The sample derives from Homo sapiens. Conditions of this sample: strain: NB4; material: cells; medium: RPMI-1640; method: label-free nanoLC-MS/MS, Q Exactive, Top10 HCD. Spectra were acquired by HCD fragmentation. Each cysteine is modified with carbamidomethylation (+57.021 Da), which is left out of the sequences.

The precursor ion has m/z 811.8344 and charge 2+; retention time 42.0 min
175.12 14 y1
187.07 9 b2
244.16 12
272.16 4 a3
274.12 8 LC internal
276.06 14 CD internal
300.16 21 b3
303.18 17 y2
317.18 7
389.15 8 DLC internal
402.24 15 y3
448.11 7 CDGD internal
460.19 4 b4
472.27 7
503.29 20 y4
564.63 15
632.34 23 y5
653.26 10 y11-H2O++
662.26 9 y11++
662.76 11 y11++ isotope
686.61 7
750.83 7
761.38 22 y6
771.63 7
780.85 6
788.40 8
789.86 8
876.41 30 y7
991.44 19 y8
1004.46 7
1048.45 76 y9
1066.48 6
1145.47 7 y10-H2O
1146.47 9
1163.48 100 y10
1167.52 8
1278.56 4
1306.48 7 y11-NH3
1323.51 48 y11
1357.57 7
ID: ADLCDGDDEETVQR, probability 0.99
Modified residues: only the fixed ones | Calculated mass: 1621.6526 Da | Mass error: +1.0 ppm | Matched intensity: 80% | Precursor neutral mass: 1621.654 Da | Residues whose order the peaks leave open: A1-D2